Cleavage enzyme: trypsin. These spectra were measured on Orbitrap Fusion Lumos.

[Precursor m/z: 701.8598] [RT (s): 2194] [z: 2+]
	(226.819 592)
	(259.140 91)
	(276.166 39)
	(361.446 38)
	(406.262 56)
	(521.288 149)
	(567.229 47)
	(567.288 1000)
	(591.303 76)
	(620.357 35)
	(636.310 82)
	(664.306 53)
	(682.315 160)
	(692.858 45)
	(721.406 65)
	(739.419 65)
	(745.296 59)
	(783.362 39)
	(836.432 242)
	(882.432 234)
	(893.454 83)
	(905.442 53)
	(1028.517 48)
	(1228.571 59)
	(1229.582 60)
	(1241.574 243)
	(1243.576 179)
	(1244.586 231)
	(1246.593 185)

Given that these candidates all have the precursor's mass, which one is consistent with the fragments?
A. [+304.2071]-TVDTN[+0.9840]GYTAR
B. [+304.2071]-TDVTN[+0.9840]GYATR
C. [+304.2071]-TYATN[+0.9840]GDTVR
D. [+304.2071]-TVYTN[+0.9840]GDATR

The peptide is [+304.2071]-TDVTN[+0.9840]GYATR (B).

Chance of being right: 99%
Annotated peaks: 567.288 y5 | 836.432 b5 | 882.432 y8 | 682.315 y6 | 521.288 b2 | 259.140 y2-NH3 | 893.454 b6 | 721.406 b4 | 406.262 b1 | 664.306 y6-H2O | 692.858 precursor-H2O++ | 276.166 y2 | 783.362 y7 | 620.357 b3